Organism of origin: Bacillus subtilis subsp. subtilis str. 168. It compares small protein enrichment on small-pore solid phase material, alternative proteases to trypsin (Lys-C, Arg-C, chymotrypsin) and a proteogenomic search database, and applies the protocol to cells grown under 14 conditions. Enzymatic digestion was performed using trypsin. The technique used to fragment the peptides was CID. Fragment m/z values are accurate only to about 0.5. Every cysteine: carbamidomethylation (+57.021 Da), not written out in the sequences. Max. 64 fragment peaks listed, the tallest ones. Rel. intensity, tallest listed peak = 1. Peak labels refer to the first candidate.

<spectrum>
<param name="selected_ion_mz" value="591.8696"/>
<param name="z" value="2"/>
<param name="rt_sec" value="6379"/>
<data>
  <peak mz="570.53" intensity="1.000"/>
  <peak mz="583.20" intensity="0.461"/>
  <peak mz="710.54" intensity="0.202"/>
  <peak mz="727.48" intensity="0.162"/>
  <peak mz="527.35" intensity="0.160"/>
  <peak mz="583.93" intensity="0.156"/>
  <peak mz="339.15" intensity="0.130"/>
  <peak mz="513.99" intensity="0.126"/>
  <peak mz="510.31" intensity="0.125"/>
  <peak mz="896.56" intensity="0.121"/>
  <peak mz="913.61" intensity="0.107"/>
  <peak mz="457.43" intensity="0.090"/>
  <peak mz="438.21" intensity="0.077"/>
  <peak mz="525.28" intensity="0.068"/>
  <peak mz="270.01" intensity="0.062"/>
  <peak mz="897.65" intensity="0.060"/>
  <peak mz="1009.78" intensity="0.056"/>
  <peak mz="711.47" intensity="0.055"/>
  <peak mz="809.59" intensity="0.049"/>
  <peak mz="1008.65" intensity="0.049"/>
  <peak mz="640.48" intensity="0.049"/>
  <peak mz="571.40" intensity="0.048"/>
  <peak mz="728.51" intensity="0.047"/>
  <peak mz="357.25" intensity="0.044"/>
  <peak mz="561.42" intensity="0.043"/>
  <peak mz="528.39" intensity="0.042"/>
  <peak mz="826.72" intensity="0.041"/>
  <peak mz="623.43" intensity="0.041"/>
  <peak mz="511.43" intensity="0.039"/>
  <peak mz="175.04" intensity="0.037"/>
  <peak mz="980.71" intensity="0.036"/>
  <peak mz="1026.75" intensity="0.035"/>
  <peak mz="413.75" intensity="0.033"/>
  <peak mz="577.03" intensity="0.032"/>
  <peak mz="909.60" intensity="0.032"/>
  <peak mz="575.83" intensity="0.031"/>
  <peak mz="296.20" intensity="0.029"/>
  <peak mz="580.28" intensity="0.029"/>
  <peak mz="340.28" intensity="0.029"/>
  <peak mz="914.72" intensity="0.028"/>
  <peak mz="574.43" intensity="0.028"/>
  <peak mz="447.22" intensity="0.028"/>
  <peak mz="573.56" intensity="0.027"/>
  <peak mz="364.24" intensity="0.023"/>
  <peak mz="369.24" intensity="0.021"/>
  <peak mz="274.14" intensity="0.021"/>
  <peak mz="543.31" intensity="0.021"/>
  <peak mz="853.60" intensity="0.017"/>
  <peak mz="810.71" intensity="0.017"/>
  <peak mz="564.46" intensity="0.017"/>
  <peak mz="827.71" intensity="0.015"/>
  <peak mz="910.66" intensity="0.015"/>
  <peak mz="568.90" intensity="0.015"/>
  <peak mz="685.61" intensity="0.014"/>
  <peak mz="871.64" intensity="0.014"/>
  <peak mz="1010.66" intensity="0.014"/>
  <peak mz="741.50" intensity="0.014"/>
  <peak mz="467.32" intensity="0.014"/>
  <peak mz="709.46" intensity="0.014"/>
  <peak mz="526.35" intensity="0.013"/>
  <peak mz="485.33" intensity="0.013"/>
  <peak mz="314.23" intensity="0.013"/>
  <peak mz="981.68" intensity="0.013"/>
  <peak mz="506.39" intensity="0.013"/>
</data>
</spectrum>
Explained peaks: 175.04 y1 | 274.14 y2 | 527.35 y4 | 640.48 y5 | 727.48 y6 | 364.24 y6 2+ | 413.75 y7 2+ | 913.61 y8 | 457.43 y8 2+ | 1026.75 y9 | 513.99 y9 2+ | 357.25 b3 | 543.31 b5 | 909.60 b8 | 510.31 y4-NH3 | 623.43 y5-NH3 | 710.54 y6-NH3 | 809.59 y7-NH3 | 896.56 y8-NH3 | 339.15 b3-H2O | 438.21 b4-H2O | 525.28 b5-H2O | 980.71 a9 | 583.20 precursor-H2O 2+ | 511.43 y4-NH3 iso1 | 526.35 b5-H2O iso1 | 528.39 y4 iso1 | 711.47 y6-NH3 iso1 | 728.51 y6 iso1 | 810.71 y7-NH3 iso1 | 897.65 y8-NH3 iso1 | 910.66 b8 iso1 | 914.72 y8 iso1
Putative IDs:
1. [+43.0058]-LISVSLPRVR (prob. 0.90)
Modified residues: carbamylation on the N-terminus | Molecular formula: C52H95N17O14 | Calculated monoisotopic mass: 1181.7244 Da | Error: +0.2 ppm | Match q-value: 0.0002 | From protein: Large ribosomal subunit protein uL5 (rplE, P12877) | Residues: 103-112 | Taxon: Bacillus subtilis | Observed mass: 1181.725 Da | Stretches of unproven order: P7-R8